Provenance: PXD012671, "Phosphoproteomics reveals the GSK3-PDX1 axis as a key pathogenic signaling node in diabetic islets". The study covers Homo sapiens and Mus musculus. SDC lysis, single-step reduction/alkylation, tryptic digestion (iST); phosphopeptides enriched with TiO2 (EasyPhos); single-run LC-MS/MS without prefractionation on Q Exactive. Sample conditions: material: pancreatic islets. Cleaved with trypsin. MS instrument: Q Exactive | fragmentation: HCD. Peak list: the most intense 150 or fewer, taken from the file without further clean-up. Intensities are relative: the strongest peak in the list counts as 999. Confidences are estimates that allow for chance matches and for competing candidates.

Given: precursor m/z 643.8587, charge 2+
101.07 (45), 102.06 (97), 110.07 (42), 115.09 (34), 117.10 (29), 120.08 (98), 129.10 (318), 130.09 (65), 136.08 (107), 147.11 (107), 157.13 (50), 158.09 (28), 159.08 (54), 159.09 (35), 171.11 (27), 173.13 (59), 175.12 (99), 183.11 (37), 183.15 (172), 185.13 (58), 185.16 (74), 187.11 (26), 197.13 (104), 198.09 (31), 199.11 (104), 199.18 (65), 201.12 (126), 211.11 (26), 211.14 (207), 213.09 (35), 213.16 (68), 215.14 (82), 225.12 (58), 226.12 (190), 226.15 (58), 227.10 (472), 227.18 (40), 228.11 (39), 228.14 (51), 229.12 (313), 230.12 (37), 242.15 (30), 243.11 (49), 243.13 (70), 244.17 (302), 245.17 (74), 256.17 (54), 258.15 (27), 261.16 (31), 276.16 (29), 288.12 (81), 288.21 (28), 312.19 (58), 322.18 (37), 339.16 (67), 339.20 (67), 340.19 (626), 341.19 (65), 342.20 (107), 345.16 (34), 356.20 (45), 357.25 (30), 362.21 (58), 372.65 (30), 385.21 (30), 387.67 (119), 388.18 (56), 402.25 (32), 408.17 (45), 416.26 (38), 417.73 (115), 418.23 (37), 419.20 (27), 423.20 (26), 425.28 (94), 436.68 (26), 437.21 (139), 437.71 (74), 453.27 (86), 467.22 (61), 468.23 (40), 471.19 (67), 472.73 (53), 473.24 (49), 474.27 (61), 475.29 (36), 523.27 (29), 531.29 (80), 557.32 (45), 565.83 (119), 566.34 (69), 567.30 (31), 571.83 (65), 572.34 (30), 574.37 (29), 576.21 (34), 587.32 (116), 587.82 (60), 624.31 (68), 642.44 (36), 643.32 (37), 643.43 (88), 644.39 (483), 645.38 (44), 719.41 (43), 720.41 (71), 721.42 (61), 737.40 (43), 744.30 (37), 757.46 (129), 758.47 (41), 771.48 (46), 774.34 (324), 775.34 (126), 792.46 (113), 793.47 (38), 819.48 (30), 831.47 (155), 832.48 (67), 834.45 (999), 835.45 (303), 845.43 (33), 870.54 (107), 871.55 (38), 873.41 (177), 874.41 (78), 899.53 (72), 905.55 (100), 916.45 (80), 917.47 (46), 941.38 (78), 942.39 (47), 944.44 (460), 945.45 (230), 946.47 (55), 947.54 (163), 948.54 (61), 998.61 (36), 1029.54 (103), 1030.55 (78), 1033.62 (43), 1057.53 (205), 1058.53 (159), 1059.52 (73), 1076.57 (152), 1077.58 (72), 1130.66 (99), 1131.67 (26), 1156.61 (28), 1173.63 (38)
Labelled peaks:
m/z 175.12: y1 +R
m/z 523.27: y4 +NFS
m/z 624.31: y5 +T
m/z 737.40: y6 +I
m/z 834.45: y7 +P
m/z 417.73: y7++
m/z 947.54: y8 +L
m/z 474.27: y8++
m/z 1076.57: y9 +Q(deam)
m/z 1173.63: y10 +P
m/z 587.32: y10++
m/z 211.14: b2 +LP
m/z 340.19: b3 +Q(deam)
m/z 453.27: b4 +L
m/z 158.09: y1-NH3
m/z 1156.61: y10-NH3
m/z 322.18: b3-H2O
m/z 183.15: a2
m/z 312.19: a3
m/z 425.28: a4
m/z 120.08: imm F
m/z 341.19: b3 M+1
m/z 418.23: y7++ M+1
m/z 587.82: y10++ M+1
m/z 835.45: y7 M+1
m/z 948.54: y8 M+1
m/z 1077.58: y9 M+1
Possible peptides:
- LPQ(deam)LPITNFSR (0.99)
PTMs: deamidation on Q3 | Theoretical neutral mass: 1285.7030 Da | Intensity explained: 28% | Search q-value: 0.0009 | Residues whose order the peaks leave open: N8-S10